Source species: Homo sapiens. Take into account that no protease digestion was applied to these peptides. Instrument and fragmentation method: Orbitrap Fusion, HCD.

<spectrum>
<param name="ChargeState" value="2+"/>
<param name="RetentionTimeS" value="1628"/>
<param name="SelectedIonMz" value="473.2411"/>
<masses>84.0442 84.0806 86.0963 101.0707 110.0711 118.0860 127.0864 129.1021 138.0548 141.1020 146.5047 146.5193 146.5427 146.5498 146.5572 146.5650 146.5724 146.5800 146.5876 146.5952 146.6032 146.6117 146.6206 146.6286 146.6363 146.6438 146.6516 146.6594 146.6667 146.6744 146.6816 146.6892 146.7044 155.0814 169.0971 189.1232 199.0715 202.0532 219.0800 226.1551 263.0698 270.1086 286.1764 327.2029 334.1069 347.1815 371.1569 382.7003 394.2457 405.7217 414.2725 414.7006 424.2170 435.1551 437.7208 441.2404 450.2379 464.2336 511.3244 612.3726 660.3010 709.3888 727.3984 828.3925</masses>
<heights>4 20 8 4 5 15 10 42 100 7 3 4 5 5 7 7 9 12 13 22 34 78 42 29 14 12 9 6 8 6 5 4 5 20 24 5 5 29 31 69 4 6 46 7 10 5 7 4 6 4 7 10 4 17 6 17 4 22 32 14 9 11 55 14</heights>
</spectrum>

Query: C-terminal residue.
Valine (V).

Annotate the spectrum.
727.40 y7 | 286.18 y3 | 511.32 y5 | 219.08 b2 | 464.23 parent-18^2 | 84.08 imm K-17 | 155.08 b2-64 | 435.16 b4 | 441.24 parent-64^2 | 118.09 y1 | 612.37 y6 | 828.39 b8 | 709.39 y7-18 | 334.11 b3 | 414.70 b8^2 | 660.30 b6 | 414.27 y4 | 371.16 b4-64 | 327.20 internal TPK | 437.72 y8^2 | 394.25 internal PKPA | 270.11 b3-64 | 189.12 y2 | 405.72 y8-64^2

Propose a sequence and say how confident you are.
AM[Oxidation]DTPKPAV [very high, 99%]